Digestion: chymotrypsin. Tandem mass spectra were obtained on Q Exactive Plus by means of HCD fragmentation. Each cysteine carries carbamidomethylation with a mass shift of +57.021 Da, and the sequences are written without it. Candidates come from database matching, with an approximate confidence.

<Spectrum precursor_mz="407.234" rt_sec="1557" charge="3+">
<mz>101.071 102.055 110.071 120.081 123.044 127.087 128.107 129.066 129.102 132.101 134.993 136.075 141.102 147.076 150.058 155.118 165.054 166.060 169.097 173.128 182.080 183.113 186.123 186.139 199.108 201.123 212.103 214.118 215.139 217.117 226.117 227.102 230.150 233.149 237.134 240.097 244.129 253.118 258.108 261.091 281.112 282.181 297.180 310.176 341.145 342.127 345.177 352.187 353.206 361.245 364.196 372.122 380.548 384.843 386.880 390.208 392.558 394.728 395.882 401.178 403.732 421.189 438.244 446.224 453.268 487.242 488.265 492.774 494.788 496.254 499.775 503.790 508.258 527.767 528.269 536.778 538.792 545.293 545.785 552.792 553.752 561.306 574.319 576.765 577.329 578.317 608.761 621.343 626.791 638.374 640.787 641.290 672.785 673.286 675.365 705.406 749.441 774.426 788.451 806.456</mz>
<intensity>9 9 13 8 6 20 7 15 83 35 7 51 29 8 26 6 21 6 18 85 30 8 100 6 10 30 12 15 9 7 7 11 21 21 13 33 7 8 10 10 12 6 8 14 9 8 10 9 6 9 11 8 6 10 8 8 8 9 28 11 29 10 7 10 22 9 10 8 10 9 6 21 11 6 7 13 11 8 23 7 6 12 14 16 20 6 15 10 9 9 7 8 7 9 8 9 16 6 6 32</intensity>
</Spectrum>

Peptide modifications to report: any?
No, none to report.

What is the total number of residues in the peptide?
It contains 11 residues.

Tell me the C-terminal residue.
Leucine or isoleucine, L/I.

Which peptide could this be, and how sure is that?
NVTVTKTDKTL
Probability: 0.99

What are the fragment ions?
132.10 y1
233.15 y2
361.25 y3
705.41 y6
353.21 y6(2+)
806.46 y7
403.73 y7(2+)
453.27 y8(2+)
503.79 y9(2+)
214.12 b2
215.14 y2-H2O
788.45 y7-H2O
394.73 y7-H2O(2+)
494.79 y9-H2O(2+)
364.20 b7-NH3(2+)
186.12 a2
345.18 internal KTD
446.22 internal TKTD

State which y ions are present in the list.
y1, y2, y3, y6, y7, y8 and y9.

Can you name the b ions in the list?
b2.